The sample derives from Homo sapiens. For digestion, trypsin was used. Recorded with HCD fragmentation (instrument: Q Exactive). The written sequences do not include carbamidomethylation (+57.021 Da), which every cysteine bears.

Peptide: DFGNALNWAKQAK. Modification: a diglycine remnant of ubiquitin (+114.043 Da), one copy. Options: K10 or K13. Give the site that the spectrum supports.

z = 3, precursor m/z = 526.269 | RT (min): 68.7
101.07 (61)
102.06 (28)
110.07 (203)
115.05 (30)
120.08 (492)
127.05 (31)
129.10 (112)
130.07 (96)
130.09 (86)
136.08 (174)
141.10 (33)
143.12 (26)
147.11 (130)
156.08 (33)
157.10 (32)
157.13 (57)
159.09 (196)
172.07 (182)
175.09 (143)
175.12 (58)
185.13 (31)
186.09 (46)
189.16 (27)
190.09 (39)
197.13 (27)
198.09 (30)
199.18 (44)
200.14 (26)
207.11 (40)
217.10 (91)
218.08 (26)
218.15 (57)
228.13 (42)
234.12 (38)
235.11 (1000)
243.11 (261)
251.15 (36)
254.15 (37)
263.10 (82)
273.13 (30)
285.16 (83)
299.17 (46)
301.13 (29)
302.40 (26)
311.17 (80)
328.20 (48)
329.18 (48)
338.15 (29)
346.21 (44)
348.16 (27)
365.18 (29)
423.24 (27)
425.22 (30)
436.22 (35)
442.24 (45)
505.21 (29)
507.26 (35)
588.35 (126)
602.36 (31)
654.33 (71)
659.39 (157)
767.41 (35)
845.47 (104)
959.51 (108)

Modification at K10 explains y1 at 147.11, y2 at 218.15 and y3 at 346.21; modification at K13 does not. Result: site K10, DFGNALNWAK[GG]QAK.

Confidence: very strong
Matched peaks: 147.11 [y1] | 218.15 [y2] | 346.21 [y3] | 588.35 [y4] | 659.39 [y5] | 845.47 [y6] | 423.24 [y6^2+] | 959.51 [y7] | 263.10 [b2] | 505.21 [b5] | 129.10 [y1-H2O] | 130.09 [y1-NH3] | 200.14 [y2-H2O] | 328.20 [y3-H2O] | 329.18 [y3-NH3] | 235.11 [a2] | 157.13 [AL-CO internal] | 172.07 [GN internal] | 185.13 [AL internal] | 186.09 [NA internal] | 228.13 [LN internal] | 243.11 [GNA internal] | 273.13 [NW-CO internal] | 299.17 [NAL internal] | 301.13 [NW internal] | 442.24 [AK[GG]Q internal] | 101.07 [imm(Q)] | 120.08 [imm(F)] | 159.09 [imm(W)]